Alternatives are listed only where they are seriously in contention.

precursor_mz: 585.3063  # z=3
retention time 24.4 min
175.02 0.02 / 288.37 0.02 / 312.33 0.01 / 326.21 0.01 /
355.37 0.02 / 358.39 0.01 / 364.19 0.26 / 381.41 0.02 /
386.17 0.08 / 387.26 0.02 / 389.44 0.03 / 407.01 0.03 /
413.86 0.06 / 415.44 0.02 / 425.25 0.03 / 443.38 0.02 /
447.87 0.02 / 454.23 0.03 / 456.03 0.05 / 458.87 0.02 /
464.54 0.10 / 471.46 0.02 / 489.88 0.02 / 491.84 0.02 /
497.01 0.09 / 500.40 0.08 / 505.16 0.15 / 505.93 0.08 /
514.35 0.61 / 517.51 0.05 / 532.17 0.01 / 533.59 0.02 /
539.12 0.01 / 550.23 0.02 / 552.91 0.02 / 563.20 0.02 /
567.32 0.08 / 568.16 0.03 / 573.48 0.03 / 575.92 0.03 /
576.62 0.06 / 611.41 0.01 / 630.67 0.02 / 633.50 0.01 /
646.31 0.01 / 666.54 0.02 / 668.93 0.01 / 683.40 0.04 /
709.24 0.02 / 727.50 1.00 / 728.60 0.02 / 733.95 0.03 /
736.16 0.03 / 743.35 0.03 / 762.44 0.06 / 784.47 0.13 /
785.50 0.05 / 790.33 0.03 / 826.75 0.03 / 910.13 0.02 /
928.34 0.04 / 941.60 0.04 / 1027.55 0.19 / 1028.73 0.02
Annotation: 389.44: y3+ +TLR; 727.50: y6+ +PLQ; 413.86: y7++ +V; 743.35: b6+; 928.34: b8+ +GQ; 464.54: b8++; 1027.55: b9+ +V; 514.35: b9++; 683.40: b12++ +PLQ; 733.95: b13++ +T; 500.40: y4-NH3+; 505.16: b9-H2O++; 364.19: b3-NH3+ or y6++; 728.60: y6+ isotope; 1028.73: b9+ isotope
Candidate: NEHYAQGQVPLQTLR
ID confidence: 99%
Modifications: none; Cleavages seen: 5 of 14; Species: Acetobacterium wieringae; Precursor neutral mass: 1752.897 Da

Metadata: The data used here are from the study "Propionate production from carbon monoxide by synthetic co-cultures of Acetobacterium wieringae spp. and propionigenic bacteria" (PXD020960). Species in the dataset: Acetobacterium wieringae and Anaerotignum neopropionicum DSM 3847. Conditions of this sample: strain: Acetobacterium wieringae strain JM + Anaerotignum neopropionicum DSM 3847; material: cell pellet; treatment: carbon monoxide with 20 mM acetate; medium: basal medium with 1 mM formate, 0.1 g/L yeast extract, 20 mM acetate, CO/N2/CO2 (50:30:20) headspace; time: day 15; extract: SDS lysate, in-gel trypsin digest; fraction: gel slice 3. Proteins were proteolysed with trypsin. Fragmentation was carried out by CID, with LTQ Orbitrap as the instrument. Fragment tolerance: 0.5 m/z.